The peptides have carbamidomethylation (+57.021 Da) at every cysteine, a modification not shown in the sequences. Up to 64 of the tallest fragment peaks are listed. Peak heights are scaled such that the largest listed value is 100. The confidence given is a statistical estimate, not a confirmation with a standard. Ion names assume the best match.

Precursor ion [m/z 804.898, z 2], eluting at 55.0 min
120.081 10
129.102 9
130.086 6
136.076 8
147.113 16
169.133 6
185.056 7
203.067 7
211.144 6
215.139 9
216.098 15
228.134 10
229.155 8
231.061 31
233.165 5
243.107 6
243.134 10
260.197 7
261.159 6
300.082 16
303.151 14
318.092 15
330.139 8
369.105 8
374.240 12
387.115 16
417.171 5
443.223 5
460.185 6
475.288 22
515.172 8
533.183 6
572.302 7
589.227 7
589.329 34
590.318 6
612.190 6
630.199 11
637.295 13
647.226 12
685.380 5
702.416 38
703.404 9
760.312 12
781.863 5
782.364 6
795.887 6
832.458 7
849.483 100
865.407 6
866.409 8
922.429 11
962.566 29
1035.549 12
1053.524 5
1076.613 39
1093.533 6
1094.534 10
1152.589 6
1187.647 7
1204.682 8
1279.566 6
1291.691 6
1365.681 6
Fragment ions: y1+ (147.11) | y2+ (260.20) | y3+ (374.24) | y4+ (475.29) | y5+ (589.33) | y6+ (702.42) | y7+ (849.48) | y8+ (962.57) | y9+ (1076.61) | y11+ (1291.69) | b2+ (231.06) | b3+ (318.09) | b5+ (533.18) | b6+ (647.23) | b7+ (760.31) | y1-H2O+ (129.10) | y1-NH3+ (130.09) | y5-NH3+ (572.30) | y6-NH3+ (685.38) | y7-NH3+ (832.46) | y10-NH3+ (1187.65) | b3-H2O+ (300.08) | b4-H2O+ (387.12) | b5-H2O+ (515.17) | b6-NH3+ (630.20) | a2+ (203.07) | precursor-H2O++ (795.89) | int(SQ) (216.10) | int(NI) (228.13) | int(IF-CO) (233.17) | int(QN) (243.11) | int(IF) (261.16) | int(SQN) (330.14) | int(SSQN) (417.17) | int(SQNI) (443.22) | imm F (120.08)
Sequence: DDSSQNIFLNTNLK
P(correct): 0.99
Intensity explained: 72%
Cleavages seen: 11 of 13
From protein: Uncharacterized protein (PSYICH_LOCUS4384, A0A9P0CR35)
Residues: 7-20
Protein's organism: Psylliodes chrysocephalus
Measured neutral mass: 1607.781 Da
Residues the ladder does not order: S4-Q5

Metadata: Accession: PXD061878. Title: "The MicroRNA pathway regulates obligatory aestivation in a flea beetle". Source species: Psylliodes chrysocephalus. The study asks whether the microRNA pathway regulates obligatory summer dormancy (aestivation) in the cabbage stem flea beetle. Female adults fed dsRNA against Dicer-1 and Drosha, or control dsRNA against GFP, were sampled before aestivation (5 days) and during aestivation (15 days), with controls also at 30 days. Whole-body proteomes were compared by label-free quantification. The sample: material: whole body, adult females (pool of 4). The proteins had been digested by trypsin. Acquired on Q Exactive with HCD.